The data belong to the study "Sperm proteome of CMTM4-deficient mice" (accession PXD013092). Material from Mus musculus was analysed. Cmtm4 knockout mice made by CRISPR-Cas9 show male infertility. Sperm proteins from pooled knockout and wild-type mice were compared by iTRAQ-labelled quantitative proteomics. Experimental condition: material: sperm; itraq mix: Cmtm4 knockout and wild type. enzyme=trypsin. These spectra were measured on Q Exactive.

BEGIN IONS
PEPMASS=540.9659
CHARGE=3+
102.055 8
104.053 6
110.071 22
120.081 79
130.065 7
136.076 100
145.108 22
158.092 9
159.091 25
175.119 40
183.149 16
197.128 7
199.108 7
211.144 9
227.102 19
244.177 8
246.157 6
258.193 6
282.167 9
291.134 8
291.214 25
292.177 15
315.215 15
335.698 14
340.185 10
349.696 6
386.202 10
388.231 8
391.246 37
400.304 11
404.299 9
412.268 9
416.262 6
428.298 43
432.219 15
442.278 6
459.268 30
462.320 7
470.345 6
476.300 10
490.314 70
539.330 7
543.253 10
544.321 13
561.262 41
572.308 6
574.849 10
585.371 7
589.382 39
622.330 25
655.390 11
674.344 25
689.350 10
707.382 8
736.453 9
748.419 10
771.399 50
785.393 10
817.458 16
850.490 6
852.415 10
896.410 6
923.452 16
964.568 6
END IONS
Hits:
1) [iTRAQ4plex]-FVVVFNPLEQER | 0.99
Mods: an iTRAQ 4-plex tag on the N-terminus; Precursor mass error: -2.1 ppm; Explained intensity: 47%; Bond coverage: 10 of 11; Observed mass: 1619.876 Da; Order taken from the database: Q10-E11
Annotated peaks: y1 = 175.12 | y3 = 432.22 | y4 = 561.26 | y5 = 674.34 | y6 = 771.40 | y6 2+ = 386.20 | b1 = 292.18 | b2 = 391.25 | b3 = 490.31 | b4 = 589.38 | b5 = 736.45 | b6 = 850.49 | y1-NH3 = 158.09 | y4-H2O = 543.25 | a3 = 462.32 | int. PL-CO = 183.15 | int. PL = 211.14 | int. PLE = 340.19 | imm(E) = 102.06 | imm(F) = 120.08 | cleaved tag = 145.11